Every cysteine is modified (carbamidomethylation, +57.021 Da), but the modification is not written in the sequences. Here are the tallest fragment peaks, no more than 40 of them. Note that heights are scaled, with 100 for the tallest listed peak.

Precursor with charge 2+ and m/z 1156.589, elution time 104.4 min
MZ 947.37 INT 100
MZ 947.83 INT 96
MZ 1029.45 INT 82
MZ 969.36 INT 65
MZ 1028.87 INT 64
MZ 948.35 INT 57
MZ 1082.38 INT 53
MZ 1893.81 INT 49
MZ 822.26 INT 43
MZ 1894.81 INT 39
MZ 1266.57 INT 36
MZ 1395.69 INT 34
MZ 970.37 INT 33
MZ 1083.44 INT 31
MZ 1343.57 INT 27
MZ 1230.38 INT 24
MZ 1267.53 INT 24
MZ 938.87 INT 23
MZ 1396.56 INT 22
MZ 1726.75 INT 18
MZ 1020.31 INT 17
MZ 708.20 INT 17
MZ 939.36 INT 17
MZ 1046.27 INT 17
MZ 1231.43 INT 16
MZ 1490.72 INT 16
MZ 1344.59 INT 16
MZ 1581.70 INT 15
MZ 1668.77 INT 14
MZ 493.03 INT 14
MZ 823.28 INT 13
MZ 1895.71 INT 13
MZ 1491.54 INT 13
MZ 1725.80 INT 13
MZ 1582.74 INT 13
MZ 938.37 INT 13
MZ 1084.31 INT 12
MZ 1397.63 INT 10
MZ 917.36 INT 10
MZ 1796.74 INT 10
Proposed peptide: AAIYPAGSWEIALFNSQAQFK (confidence 0.99)
Mods: none; Elemental formula: C109H158N26O30; Explained intensity: 73%; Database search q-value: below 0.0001; Neutral mass: 2311.163 Da; Order not shown by the fragments: A1-I3, I11-A12, S16-Q17, A18-K21
Identified fragments: 493.03 y4; 708.20 y6; 822.26 y7; 823.28 y7 13C; 917.36 b9; 938.37 y17-H2O++; 947.37 y17++; 969.36 y8; 970.37 y8 13C; 1029.45 y18++; 1046.27 b10; 1082.38 y9; 1083.44 y9 13C; 1230.38 b12; 1231.43 b12 13C; 1266.57 y11; 1267.53 y11 13C; 1343.57 b13; 1344.59 b13 13C; 1395.69 y12; 1396.56 y12 13C; 1490.72 b14; 1491.54 b14 13C; 1581.70 y13; 1582.74 y13 13C; 1668.77 y14; 1725.80 y15; 1796.74 y16; 1893.81 y17; 1894.81 y17 13C

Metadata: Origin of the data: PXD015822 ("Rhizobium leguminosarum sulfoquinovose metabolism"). Source organism: Rhizobium cf. leguminosarum. The sample: material: whole cell lysate; treatment: sulfoquinovose. For digestion, trypsin was used. Instrument = LTQ Orbitrap Elite; fragmentation = CID. Fragment m/z values are accurate only to about 0.5.